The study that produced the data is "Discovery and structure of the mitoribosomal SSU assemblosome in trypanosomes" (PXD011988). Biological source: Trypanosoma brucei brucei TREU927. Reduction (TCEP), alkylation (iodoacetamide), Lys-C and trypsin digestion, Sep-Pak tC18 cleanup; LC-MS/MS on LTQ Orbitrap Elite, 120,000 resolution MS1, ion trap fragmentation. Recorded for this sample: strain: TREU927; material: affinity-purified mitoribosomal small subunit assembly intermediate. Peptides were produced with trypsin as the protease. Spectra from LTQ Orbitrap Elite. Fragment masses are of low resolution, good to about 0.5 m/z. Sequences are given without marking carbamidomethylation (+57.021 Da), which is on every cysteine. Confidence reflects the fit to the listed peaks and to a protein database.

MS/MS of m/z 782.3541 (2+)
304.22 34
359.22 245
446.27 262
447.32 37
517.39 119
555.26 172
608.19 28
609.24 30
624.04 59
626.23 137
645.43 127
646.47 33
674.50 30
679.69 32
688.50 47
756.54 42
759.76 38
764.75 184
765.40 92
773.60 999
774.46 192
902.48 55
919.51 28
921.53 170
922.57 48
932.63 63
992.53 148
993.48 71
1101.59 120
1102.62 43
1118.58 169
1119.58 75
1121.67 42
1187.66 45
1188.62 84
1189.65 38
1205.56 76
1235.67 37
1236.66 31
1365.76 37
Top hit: QAENEAFEQASPSR [0.99]
Formula: C64H98N20O26 | Calculated monoisotopic mass: 1562.6961 Da | Intensity explained: 84% | Backbone bonds with an ion: 9 of 13 | Measured neutral mass: 1562.694 Da
What each peak is: 359.22 -> y3, 446.27 -> y4, 447.32 -> y4 iso1, 517.39 -> y5, 555.26 -> b5-NH3, 626.23 -> b6-NH3, 645.43 -> y6, 646.47 -> y6 iso1, 756.54 -> y7-H2O, 773.60 -> precursor-H2O++, 774.46 -> y7, 902.48 -> b8-NH3, 919.51 -> b8, 921.53 -> y8, 922.57 -> y8 iso1, 992.53 -> y9, 993.48 -> y9 iso1, 1101.59 -> b10-NH3, 1102.62 -> b10-NH3 iso1, 1118.58 -> b10, 1119.58 -> b10 iso1, 1121.67 -> y10, 1187.66 -> b11-H2O, 1188.62 -> b11-NH3, 1189.65 -> b11-NH3 iso1, 1205.56 -> b11, 1235.67 -> y11, 1236.66 -> y11 iso1